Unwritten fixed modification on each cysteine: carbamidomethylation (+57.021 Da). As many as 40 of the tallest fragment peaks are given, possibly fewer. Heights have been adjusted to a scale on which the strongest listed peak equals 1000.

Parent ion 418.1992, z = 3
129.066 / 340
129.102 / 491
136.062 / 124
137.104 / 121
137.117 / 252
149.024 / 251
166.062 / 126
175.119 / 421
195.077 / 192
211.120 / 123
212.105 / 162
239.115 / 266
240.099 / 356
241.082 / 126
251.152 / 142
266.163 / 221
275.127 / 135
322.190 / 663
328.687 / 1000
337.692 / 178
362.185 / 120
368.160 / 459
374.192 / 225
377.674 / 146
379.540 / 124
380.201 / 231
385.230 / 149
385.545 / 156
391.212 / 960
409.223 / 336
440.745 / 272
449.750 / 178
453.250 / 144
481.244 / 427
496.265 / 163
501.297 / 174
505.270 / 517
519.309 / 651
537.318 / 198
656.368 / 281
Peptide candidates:
1. QQEIHKS(ph)FR	99%
Mods: phosphorylation on S7
Error: -0.3 ppm
Bonds covered: 3 of 8
Protein: Rho GTPase-activating protein 21 (ARHGAP21, Q5T5U3)
Location: 546-554
Protein's organism: Homo sapiens
Order not shown by the fragments: Q1-I4, H5-S7
Peak annotations:
129.066 / 340 <n/a>
129.102 / 491 <n/a>
136.062 / 124 <n/a>
137.104 / 121 <n/a>
137.117 / 252 <n/a>
149.024 / 251 <n/a>
166.062 / 126 <n/a>
175.119 / 421 <y1+>
195.077 / 192 <n/a>
211.120 / 123 <n/a>
212.105 / 162 <n/a>
239.115 / 266 <b2-H2O+>
240.099 / 356 <b2-NH3+>
241.082 / 126 <n/a>
251.152 / 142 <int IH>
266.163 / 221 <int HK>
275.127 / 135 <n/a>
322.190 / 663 <y2+>
328.687 / 1000 <y5-H3PO4++>
337.692 / 178 <n/a>
362.185 / 120 <n/a>
368.160 / 459 <b3-H2O+>
374.192 / 225 <b6-NH3++>
377.674 / 146 <y5++>
379.540 / 124 <n/a>
380.201 / 231 <n/a>
385.230 / 149 <y6-H3PO4++>
385.545 / 156 <prec-H3PO4+++>
391.212 / 960 <y3-H3PO4+>
409.223 / 336 <n/a>
440.745 / 272 <n/a>
449.750 / 178 <y7-H3PO4++>
453.250 / 144 <n/a>
481.244 / 427 <b4-H2O+>
496.265 / 163 <n/a>
501.297 / 174 <n/a>
505.270 / 517 <n/a>
519.309 / 651 <y4-H3PO4+>
537.318 / 198 <n/a>
656.368 / 281 <y5-H3PO4+>

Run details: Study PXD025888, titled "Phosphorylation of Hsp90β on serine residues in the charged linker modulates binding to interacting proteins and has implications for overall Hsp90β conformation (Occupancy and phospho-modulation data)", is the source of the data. Source organism: Homo sapiens. The mass spectrometer used for acquisition was Orbitrap Fusion.